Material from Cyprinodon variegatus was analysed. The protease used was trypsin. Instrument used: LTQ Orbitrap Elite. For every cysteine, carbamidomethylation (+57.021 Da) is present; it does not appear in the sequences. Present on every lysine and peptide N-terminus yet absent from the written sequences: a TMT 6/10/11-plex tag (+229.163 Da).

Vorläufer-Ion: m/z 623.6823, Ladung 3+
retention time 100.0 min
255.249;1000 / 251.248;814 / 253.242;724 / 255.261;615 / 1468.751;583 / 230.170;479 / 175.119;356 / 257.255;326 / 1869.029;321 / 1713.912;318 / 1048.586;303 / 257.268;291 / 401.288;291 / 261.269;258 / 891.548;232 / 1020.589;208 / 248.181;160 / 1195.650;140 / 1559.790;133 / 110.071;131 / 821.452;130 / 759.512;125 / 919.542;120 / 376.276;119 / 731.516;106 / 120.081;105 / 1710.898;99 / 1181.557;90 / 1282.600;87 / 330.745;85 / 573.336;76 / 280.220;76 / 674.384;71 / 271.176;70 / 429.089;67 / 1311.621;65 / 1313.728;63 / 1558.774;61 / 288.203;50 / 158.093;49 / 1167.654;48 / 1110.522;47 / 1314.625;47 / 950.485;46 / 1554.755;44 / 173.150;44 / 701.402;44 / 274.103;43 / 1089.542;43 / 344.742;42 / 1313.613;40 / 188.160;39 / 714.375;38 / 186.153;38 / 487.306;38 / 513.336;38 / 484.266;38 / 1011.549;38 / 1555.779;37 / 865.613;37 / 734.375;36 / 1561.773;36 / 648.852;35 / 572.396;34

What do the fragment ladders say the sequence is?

For precursor m/z 623.6823 and charge 3+: neutral mass 1868.025 Da.

For the y series, read from the C-terminus and start from water plus a proton (19.018):
y1 175.119: +156.101 = R
y2 288.203: +113.084 = L/I
y3 401.288: +113.085 = L/I
y5 573.336: +172.048 = a gap, perhaps D + G
y6 674.384: +101.048 = T
y7 821.452: +147.068 = F
y8 950.485: +129.033 = E
y9 1110.522: +160.037 = C(+57.02)
y10 1181.557: +71.035 = A
y11 1282.600: +101.043 = T
Beyond the last y ion, up to the whole peptide (MH+): 586.43 = K(+229.16) with the terminal +229.16

Start at 1.007 (a proton) and follow the b series from the N-terminus:
b(n) 759.512: +758.505 = an open gap
b(n) 919.542: +160.030 = C(+57.02)
b(n) 1048.586: +129.044 = E
b(n) 1195.650: +147.064 = F
b(n) 1468.751: +273.101 = a gap, perhaps C(+57.02) + L/I, or S + W
Difference between MH+ less water and the last b ion: 382.27 = an open gap

Reading, N- to C-terminus: KTACEFT{172.048}LLR (unresolved stretches are given as masses). I and L are not distinguished.

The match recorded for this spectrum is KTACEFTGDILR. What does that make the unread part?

The gap of 172.048 is GD, calculated 172.048.
Total: 1868.023 Da calculated, 1868.025 Da from the precursor.

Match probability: 99%
Identified fragments: F immonium = 120.081 | y_1-NH3 = 158.093 | y_1 = 175.119 | cleaved tag = 230.170 | y_2-NH3 = 271.176 | int. TGD = 274.103 | y_2 = 288.203 | b_2^2 = 344.742 | y_3 = 401.288 | y_5 = 573.336 | b_7^2 = 648.852 | y_6 = 674.384 | a_3 = 731.516 | b_3 = 759.512 | y_7 = 821.452 | a_4 = 891.548 | b_4 = 919.542 | y_8 = 950.485 | a_5 = 1020.589 | b_5 = 1048.586 | y_9 = 1110.522 | a_6 = 1167.654 | y_10 = 1181.557 | b_6 = 1195.650 | y_11 = 1282.600 | b_9 = 1468.751 | precursor = 1869.029